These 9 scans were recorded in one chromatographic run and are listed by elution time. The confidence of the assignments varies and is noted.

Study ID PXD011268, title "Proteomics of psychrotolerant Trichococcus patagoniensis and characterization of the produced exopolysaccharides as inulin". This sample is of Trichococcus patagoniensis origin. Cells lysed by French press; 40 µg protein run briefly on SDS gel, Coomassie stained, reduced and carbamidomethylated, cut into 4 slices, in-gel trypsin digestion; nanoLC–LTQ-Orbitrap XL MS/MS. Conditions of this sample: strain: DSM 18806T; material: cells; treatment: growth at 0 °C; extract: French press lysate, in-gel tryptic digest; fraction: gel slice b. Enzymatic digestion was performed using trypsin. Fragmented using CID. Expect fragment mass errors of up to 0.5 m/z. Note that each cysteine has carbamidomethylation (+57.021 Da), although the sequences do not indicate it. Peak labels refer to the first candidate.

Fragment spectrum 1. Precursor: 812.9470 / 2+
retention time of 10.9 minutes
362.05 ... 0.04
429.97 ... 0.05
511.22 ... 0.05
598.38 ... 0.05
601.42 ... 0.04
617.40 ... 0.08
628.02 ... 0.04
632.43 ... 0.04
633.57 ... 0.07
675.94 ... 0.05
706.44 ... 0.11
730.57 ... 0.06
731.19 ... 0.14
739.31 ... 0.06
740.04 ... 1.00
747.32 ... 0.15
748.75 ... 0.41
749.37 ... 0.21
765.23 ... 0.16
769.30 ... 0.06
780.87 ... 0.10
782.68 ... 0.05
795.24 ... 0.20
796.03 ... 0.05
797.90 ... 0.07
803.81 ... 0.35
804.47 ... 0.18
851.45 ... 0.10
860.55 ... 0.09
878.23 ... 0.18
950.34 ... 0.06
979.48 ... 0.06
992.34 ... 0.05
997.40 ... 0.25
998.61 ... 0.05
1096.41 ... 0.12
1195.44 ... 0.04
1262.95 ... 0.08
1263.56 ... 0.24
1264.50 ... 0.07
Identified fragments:
* 362.05 = y3 +SKK
* 747.32 = y6 +NRD
* 997.40 = y8 +HI
* 1096.41 = y9 +V
* 1195.44 = y10 +V
* 598.38 = y10++
* 706.44 = y12++ +SE
* 429.97 = b4
* 628.02 = b6 +VV
* 765.23 = b7 +H
* 878.23 = b8 +I
* 992.34 = b9 +N
* 1263.56 = b11 +RD
* 740.04 = b13++ +SK
* 979.48 = y8-H2O
* 511.22 = b5-H2O
* 860.55 = y7 or b8-H2O
* 803.81 = precursor-H2O++
* 1264.50 = b11 13C
Suggested sequence: VNSEVVHINRDSKK
Estimated confidence: very high

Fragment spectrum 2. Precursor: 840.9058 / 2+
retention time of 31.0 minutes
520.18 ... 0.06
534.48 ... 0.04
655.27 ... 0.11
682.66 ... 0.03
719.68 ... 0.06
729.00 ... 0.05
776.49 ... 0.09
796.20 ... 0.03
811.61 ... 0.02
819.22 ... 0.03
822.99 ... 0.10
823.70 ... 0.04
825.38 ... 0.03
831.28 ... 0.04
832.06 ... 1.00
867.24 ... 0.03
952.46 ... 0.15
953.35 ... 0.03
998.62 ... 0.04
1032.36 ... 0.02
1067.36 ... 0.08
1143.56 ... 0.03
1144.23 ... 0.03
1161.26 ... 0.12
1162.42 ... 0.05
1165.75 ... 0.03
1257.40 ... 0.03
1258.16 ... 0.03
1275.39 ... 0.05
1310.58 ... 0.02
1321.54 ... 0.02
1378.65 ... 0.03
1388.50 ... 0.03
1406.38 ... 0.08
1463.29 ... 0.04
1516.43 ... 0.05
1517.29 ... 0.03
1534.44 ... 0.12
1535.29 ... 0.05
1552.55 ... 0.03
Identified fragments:
* 520.18 = y5
* 796.20 = y7 +FE
* 952.46 = y8 +R
* 1067.36 = y9 +D
* 655.27 = y11++ +LE
* 719.68 = y12++ +E
* 776.49 = y13++ +I
* 729.00 = b6
* 1032.36 = b8 +RF
* 1161.26 = b9 +E
* 1275.39 = b10 +N
* 1406.38 = b11 +M
* 1463.29 = b12 +G
* 1534.44 = b13 +A
* 867.24 = b7-H2O
* 1144.23 = b9-NH3
* 1257.40 = b10-H2O
* 1388.50 = b11-H2O
* 1516.43 = b13-H2O
* 832.06 = precursor-H2O++
* 953.35 = y8 13C
* 1162.42 = b9 13C
* 1535.29 = b13 13C
Suggested sequence: EIELEDRFENMGAK
Estimated confidence: very high

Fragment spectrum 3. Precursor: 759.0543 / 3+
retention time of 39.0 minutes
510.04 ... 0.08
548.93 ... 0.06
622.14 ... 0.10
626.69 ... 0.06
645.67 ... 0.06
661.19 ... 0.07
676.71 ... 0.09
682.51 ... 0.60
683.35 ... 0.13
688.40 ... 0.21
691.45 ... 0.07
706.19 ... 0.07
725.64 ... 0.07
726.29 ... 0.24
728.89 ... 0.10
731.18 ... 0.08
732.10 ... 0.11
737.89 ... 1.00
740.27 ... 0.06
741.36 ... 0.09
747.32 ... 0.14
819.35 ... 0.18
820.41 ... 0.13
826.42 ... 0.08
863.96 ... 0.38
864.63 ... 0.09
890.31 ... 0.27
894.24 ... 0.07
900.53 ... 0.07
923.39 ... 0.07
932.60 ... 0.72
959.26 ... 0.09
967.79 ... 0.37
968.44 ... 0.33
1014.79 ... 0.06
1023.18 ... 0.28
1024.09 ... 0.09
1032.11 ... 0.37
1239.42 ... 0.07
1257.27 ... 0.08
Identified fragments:
* 706.19 = y6
* 819.35 = y7 +I
* 890.31 = y8 +A
* 626.69 = y11++ +SFK
* 691.45 = y12++ +E
* 863.96 = y15++ +SEE
* 932.60 = y16++ +H
* 622.14 = y16+++
* 967.79 = y17++ +A
* 645.67 = y17+++
* 1032.11 = y18++ +Q
* 726.29 = y19+++ +L
* 894.24 = b8
* 1257.27 = b11 +ESF
* 728.89 = b13++ +KA
* 1239.42 = b11-H2O
* 688.40 = y18+++ or y6-H2O
* 1023.18 = b9 or y18-H2O++
Suggested sequence: VLQAHSEEESFKAIM[Oxidation]EALAR
Estimated confidence: very high

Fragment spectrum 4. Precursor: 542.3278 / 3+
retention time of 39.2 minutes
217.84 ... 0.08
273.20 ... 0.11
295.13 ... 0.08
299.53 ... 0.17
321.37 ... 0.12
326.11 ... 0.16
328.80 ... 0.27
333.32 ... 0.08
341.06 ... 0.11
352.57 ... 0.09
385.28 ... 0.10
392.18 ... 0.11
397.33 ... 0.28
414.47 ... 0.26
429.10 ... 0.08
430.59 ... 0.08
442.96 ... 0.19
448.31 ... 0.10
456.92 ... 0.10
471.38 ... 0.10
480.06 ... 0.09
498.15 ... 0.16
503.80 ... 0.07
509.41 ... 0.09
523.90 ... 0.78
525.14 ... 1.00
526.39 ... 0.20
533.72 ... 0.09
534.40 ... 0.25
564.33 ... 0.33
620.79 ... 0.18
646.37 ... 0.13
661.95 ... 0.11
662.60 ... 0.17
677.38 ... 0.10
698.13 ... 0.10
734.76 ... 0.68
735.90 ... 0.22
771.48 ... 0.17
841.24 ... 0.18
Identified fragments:
* 564.33 = y11++
* 620.79 = y12++ +L
* 677.38 = y13++ +I
* 734.76 = y14++ +D
* 385.28 = b4
* 498.15 = b5 +L
* 414.47 = y12+++ or y4
Suggested sequence: GVDILANTVKVTLGPK
Estimated confidence: very high

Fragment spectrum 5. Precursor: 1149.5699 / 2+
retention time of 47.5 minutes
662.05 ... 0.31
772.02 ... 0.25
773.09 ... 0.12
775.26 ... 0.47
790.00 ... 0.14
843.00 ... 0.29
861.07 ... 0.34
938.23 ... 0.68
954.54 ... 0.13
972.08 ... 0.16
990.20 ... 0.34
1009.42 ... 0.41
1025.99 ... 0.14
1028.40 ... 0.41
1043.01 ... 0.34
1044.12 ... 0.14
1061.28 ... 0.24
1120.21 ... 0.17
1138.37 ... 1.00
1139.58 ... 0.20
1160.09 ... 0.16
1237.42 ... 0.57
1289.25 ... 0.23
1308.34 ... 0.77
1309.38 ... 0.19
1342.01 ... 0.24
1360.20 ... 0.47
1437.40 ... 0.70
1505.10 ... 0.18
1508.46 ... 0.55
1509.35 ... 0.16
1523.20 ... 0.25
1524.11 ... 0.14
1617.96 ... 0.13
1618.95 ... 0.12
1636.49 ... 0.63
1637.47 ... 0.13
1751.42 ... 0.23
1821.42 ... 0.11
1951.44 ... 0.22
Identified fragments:
* 775.26 = y7
* 938.23 = y8 +Y
* 1009.42 = y9 +A
* 1138.37 = y10 +E
* 1237.42 = y11 +V
* 1308.34 = y12 +A
* 1437.40 = y13 +E
* 1508.46 = y14 +A
* 954.54 = y18++
* 1028.40 = y19++ +M[Oxidation]
* 790.00 = b7
* 861.07 = b8 +A
* 990.20 = b9 +E
* 1061.28 = b10 +A
* 1160.09 = b11 +V
* 1289.25 = b12 +E
* 1360.20 = b13 +A
* 1523.20 = b14 +Y
* 1751.42 = b16 +ID
* 1951.44 = b18 +SI
* 1120.21 = y10-H2O
* 772.02 = b7-H2O
* 843.00 = b8-H2O
* 972.08 = b9-H2O
* 662.05 = y6 or b6
* 1636.49 = y15 or b15
* 1309.38 = y12 13C
* 1509.35 = y14 13C
* 1524.11 = b14 13C
Suggested sequence: EIM[Oxidation]SGQQAEAVEAYIDSISLK
Estimated confidence: very high

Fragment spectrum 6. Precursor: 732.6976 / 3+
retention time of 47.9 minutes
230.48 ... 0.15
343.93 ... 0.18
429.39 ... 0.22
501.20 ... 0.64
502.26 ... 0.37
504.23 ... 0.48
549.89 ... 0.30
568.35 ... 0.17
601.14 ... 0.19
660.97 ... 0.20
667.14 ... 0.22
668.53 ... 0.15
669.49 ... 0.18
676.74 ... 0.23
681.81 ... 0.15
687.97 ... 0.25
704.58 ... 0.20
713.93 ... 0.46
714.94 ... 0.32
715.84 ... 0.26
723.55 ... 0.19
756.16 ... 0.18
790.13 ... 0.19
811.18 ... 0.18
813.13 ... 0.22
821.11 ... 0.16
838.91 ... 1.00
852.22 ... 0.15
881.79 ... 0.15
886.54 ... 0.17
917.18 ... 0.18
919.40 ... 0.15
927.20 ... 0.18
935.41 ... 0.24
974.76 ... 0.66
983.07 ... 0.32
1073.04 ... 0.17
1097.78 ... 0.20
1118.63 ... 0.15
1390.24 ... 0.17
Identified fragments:
* 501.20 = y4
* 935.41 = y8
* 983.07 = y18++
* 601.14 = b6
* 813.13 = b8 +LV
* 549.89 = b11++ +VDA
Suggested sequence: MVDGVVLVVDAYEGTM[Oxidation]PQTR
Estimated confidence: high

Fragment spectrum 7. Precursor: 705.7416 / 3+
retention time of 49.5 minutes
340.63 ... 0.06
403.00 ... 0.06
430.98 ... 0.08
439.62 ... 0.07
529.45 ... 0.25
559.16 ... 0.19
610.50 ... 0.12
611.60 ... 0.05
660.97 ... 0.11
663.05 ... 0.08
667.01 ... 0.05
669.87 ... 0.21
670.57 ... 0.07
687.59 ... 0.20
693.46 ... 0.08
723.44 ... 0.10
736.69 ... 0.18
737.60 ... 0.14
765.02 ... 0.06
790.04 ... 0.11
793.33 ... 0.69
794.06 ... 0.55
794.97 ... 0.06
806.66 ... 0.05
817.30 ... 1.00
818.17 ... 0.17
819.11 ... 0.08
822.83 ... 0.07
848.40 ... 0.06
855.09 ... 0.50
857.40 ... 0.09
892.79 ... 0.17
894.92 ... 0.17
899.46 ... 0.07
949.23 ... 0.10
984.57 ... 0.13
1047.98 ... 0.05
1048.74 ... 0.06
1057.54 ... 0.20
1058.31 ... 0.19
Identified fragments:
* 1057.54 = y11
* 663.05 = b13++
* 794.06 = b16++ +GFG
* 949.23 = b19++ +IVV
Suggested sequence: IGQANNALLYPGLGFGIVVAK
Estimated confidence: high

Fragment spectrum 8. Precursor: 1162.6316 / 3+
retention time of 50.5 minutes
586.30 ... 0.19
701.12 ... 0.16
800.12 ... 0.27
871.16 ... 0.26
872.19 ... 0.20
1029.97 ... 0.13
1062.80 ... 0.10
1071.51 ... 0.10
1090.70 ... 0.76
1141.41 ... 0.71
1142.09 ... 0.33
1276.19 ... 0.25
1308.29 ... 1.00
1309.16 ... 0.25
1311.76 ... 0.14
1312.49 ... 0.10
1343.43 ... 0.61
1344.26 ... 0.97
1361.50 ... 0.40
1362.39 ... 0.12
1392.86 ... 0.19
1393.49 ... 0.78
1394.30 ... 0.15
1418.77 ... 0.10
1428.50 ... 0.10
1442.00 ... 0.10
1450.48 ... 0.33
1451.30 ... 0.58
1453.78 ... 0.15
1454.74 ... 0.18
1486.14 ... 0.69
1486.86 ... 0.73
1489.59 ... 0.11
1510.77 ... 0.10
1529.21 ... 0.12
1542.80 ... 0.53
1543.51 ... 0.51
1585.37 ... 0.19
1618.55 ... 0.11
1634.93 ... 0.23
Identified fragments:
* 1361.50 = y13
* 1489.59 = y14 +K
* 1618.55 = y15 +E
* 1029.97 = y19++
* 1308.29 = y24++
* 1343.43 = y25++ +A
* 1393.49 = y26++ +V
* 1450.48 = y27++ +D
* 1486.14 = y28++ +A
* 1542.80 = y29++ +L
* 1071.51 = y30+++ +K
* 1090.70 = y31+++ +G
* 586.30 = b6
* 701.12 = b7 +D
* 800.12 = b8 +V
* 871.16 = b9 +A
* 1062.80 = b20++
* 1529.21 = b29++
* 1585.37 = b30++ +I
* 1634.93 = b31++ +V
* 1276.19 = b24-H2O++
* 1428.50 = b14 or b27++
* 1362.39 = y13 13C
Suggested sequence: TDGKLADVAPTMLDLLNVEKPAEM[Oxidation]TGESLIVKA
Estimated confidence: high

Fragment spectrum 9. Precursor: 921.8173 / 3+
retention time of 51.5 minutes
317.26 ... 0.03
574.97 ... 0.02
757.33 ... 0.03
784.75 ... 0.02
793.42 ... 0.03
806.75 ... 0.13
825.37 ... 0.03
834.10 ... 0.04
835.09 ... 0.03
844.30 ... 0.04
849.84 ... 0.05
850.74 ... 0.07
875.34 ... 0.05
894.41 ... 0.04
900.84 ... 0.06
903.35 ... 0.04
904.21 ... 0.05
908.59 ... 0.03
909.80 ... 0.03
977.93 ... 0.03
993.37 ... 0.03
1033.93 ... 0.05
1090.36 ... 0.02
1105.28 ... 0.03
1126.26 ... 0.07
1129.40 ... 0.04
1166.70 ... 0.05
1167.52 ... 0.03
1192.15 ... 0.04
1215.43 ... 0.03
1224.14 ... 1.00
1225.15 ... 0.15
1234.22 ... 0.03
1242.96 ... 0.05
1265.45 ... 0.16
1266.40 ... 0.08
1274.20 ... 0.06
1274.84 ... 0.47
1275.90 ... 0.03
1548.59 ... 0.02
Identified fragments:
* 806.75 = y14++
* 1033.93 = y18++
* 1126.26 = y20++ +AI
* 1274.84 = y23++ +TPV
* 1265.45 = y23-H2O++
* 793.42 = b8-NH3
* 1224.14 = y22++ or b22++
Suggested sequence: SKTPVAIIILDGFGWRNEM[Oxidation]MGNAVK
Estimated confidence: low
Competing matches: SKTPVAIIILDGFGWRNEMM[Oxidation]GNAVK (low)